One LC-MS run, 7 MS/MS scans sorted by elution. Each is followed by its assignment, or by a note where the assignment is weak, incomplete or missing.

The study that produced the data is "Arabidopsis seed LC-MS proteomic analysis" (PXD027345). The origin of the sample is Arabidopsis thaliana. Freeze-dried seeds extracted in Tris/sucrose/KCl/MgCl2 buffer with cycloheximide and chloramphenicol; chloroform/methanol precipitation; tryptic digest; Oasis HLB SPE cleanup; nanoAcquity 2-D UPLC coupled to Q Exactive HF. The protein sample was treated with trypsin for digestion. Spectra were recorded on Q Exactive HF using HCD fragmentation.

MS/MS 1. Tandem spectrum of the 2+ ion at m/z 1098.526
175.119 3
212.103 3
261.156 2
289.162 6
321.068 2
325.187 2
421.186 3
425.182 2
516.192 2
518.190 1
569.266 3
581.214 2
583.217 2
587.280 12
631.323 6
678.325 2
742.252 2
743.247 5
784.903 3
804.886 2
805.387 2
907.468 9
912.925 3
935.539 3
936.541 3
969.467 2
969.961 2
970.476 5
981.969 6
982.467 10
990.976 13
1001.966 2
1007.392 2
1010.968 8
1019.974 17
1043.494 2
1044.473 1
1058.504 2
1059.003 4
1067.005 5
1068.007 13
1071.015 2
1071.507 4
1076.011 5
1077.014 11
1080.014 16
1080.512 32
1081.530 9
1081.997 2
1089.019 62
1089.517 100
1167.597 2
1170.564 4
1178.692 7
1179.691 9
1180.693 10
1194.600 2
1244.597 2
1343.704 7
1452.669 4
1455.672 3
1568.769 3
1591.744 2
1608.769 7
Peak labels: 175.119 = y1, 289.162 = y3, 569.266 = b5-H2O, 587.280 = b5, 678.325 = y6, 804.886 = y13²⁺, 805.387 = y13²⁺ 13C, 912.925 = y15²⁺, 981.969 = y16-H2O²⁺, 982.467 = y16-H2O²⁺ 13C, 990.976 = y16²⁺, 1001.966 = b17-H2O²⁺, 1010.968 = b17²⁺, 1089.019 = prec-H2O²⁺, 1089.517 = prec-NH3²⁺, 1452.669 = y12, 1591.744 = y13-NH3, 1608.769 = y13
Peptide call: VDRTDRHFQFQSPYEGGR selected as M+1 [90%]
Measured neutral mass: 2195.037 Da (M+1 peak)

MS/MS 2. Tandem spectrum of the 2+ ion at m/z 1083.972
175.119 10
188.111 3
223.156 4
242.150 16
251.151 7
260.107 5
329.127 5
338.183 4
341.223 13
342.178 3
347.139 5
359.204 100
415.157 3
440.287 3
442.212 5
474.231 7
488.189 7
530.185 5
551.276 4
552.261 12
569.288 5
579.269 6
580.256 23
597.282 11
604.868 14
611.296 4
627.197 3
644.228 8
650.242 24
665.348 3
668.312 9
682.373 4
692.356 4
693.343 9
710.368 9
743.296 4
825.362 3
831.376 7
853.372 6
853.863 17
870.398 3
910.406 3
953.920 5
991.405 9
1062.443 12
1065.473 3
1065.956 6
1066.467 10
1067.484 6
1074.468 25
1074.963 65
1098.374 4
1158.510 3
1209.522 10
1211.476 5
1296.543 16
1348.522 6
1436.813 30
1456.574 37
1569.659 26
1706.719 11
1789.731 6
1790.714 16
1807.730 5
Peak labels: 175.119 = y1, 223.156 = int LH-CO, 251.151 = int LH, 260.107 = b2, 329.127 = b3-H2O, 338.183 = int SLH, 342.178 = y3-NH3, 347.139 = b3, 359.204 = y3, 442.212 = b4-H2O, 474.231 = y4, 569.288 = a5, 579.269 = b5-H2O, 580.256 = b5-NH3, 597.282 = b5, 611.296 = y5, 668.312 = y6, 682.373 = a6, 692.356 = b6-H2O, 693.343 = b6-NH3, 710.368 = b6, 831.376 = y7, 853.372 = b7-NH3, 853.863 = y14²⁺, 870.398 = b7, 910.406 = y15²⁺, 953.920 = y16²⁺, 991.405 = y8, 1062.443 = y9, 1074.468 = prec-H2O²⁺, 1074.963 = prec-NH3²⁺, 1158.510 = b10-NH3, 1209.522 = y10, 1296.543 = y11, 1456.574 = y12, 1569.659 = y13, 1706.719 = y14, 1789.731 = b15-H2O, 1790.714 = b15-NH3, 1807.730 = b15
Peptide call: QMSLHLC[Carbamidomethyl]SFAC[Carbamidomethyl]YGHDPSR selected as M+1 [99%]
Measured neutral mass: 2165.929 Da (M+1 peak)

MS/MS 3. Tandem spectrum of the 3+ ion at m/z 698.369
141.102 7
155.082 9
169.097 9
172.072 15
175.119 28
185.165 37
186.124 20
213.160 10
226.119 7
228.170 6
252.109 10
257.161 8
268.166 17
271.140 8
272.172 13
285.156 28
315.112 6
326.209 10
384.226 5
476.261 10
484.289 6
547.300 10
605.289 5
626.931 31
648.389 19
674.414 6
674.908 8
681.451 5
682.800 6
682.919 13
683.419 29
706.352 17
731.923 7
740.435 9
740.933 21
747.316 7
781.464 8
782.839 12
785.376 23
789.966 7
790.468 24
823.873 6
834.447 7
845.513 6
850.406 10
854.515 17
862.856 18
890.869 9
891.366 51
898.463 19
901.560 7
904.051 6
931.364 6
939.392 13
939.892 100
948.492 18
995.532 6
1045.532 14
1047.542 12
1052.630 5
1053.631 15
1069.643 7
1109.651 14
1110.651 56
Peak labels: 175.119 = y1, 476.261 = y4, 484.289 = b4, 706.352 = y6, 785.376 = b7, 834.447 = y7, 898.463 = b8, 948.492 = y8, 1045.532 = b9
Peptide call: RVIDGEDLFVNKTEGPFR selected as M+1 [99%]
Measured neutral mass: 2092.085 Da (M+1 peak)

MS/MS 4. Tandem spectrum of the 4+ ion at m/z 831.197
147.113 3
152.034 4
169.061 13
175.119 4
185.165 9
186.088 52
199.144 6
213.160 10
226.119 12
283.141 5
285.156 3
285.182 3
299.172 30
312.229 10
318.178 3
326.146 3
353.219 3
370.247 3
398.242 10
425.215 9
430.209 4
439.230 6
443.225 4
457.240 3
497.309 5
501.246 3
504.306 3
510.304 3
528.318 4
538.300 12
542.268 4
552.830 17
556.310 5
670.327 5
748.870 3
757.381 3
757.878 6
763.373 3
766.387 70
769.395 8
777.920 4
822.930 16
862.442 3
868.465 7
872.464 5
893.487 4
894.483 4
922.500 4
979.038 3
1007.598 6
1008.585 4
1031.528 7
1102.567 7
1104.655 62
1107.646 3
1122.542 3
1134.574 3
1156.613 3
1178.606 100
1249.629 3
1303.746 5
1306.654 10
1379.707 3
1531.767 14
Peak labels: 147.113 = y1, 283.141 = int PQG, 299.172 = int GQL, 312.229 = int LVV, 318.178 = y3, 398.242 = int GQLV, 430.209 = int PQGF, 501.246 = int PQGFA, 542.268 = y5, 670.327 = y6, 757.381 = y14-H2O²⁺, 757.878 = y14-NH3²⁺, 766.387 = y14²⁺, 769.395 = y7, 822.930 = y15²⁺, 868.465 = y8, 872.464 = y16²⁺, 1031.528 = y9, 1102.567 = y10, 1249.629 = y11, 1306.654 = y12, 1531.767 = y14
Peptide call: QNVLDQQVQKGQLVVIPQGFAYVVQSHGNK [90%]
Measured neutral mass: 3320.759 Da

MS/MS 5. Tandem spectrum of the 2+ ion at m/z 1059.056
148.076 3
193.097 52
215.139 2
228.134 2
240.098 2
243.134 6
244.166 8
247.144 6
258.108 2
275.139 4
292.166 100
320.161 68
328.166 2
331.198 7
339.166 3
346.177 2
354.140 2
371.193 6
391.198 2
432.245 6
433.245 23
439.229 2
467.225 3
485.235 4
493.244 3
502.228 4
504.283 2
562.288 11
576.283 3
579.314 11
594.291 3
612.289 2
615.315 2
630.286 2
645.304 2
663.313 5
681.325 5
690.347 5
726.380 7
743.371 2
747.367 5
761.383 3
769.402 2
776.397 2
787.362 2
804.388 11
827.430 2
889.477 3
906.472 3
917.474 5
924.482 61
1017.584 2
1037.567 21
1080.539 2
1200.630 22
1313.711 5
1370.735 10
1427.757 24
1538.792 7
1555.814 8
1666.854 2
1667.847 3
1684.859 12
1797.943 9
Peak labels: 193.097 = a1, 215.139 = int IE-CO, 228.134 = int GGL, 240.098 = int EQ-H2O, 243.134 = int IE, 244.166 = y2, 258.108 = int EQ, 292.166 = a2, 320.161 = b2, 328.166 = int PTF-H2O, 331.198 = y3, 346.177 = int PTF, 371.193 = int IEQ, 391.198 = int GGLY, 432.245 = y4, 433.245 = b3, 493.244 = int PTFF, 562.288 = b4, 579.314 = y5, 594.291 = int PTFFT, 681.325 = int PTFFTS, 690.347 = b5, 726.380 = y6, 747.367 = b6, 769.402 = y14-H2O²⁺, 776.397 = a7, 787.362 = b7-NH3, 804.388 = b7, 827.430 = y7, 889.477 = a8, 906.472 = y8-H2O, 917.474 = b8, 924.482 = y8, 1037.567 = y9, 1080.539 = b9, 1200.630 = y10, 1313.711 = y11, 1370.735 = y12, 1427.757 = y13, 1538.792 = b13, 1555.814 = y14, 1666.854 = y15-H2O, 1667.847 = b14-H2O, 1684.859 = y15, 1797.943 = y16
Peptide call: [Carbamidomethyl]-YVIEQGGLYLPTFFTSPK [70%]
Measured neutral mass: 2116.097 Da

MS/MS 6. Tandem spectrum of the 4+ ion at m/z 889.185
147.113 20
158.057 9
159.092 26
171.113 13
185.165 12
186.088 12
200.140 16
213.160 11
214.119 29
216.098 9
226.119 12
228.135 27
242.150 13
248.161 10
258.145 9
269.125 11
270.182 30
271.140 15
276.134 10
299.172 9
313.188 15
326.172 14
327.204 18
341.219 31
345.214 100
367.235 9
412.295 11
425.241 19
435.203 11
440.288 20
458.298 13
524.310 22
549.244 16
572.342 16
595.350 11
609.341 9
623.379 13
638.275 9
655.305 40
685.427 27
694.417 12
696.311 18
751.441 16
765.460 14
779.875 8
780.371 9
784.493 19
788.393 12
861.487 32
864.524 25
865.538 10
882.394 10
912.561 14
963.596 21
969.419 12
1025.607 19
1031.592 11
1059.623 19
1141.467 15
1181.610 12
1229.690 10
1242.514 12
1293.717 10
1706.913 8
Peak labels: 147.113 = y1, 159.092 = imm W, 214.119 = b2, 258.145 = y2-NH3, 313.188 = b3, 435.203 = y3, 549.244 = y4, 696.311 = y5, 882.394 = y6, 969.419 = y7, 1141.467 = y9, 1242.514 = y10
Peptide call: VNVLFQHIQNMLSSESAVLAETGDSWFNC[Carbamidomethyl]QK selected as M+1 [80%]; or VNVLFQHIQN[Deamidated]MLSSESAVLAETGDSWFNC[Carbamidomethyl]QK [5%]
The 1 Da shift has two readings: isotope or deamidation.
Measured neutral mass: 3552.711 Da (M+1 peak)

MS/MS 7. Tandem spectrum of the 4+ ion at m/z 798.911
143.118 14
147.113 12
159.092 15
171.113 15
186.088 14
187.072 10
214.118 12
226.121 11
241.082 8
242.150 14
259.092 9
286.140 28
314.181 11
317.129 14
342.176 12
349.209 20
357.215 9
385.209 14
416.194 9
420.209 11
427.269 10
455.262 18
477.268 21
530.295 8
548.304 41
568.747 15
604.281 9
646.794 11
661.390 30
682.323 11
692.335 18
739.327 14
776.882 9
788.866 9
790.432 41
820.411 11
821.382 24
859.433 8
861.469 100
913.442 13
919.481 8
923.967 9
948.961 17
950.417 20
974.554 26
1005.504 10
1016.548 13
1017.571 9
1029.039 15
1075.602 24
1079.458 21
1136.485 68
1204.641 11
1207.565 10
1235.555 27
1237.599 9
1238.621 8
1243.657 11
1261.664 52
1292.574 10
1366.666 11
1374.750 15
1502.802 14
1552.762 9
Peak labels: 143.118 = int LG-CO, 147.113 = y1, 171.113 = int LG, 186.088 = int GAG, 187.072 = int EG, 214.118 = int GVG, 241.082 = int EE-H2O, 242.150 = int LGA, 259.092 = int EE, 286.140 = int EGV, 349.209 = y3, 385.209 = int AEIA, 477.268 = y4, 530.295 = y5-H2O, 548.304 = y5, 568.747 = b10²⁺, 646.794 = b12²⁺, 661.390 = y6, 692.335 = b6, 739.327 = b15²⁺, 788.866 = b16²⁺, 790.432 = y7, 821.382 = b7, 861.469 = y8, 950.417 = b8, 974.554 = y9, 1075.602 = y10, 1079.458 = b9, 1136.485 = b10, 1204.641 = y11, 1207.565 = a11, 1235.555 = b11, 1243.657 = y12-H2O, 1261.664 = y12, 1292.574 = b12, 1374.750 = y13, 1502.802 = y15
Peptide call: GSERYVEEEGVGAGGVLGAIGETIAEIAQTTK selected as M+1 [99%]
Measured neutral mass: 3191.615 Da (M+1 peak)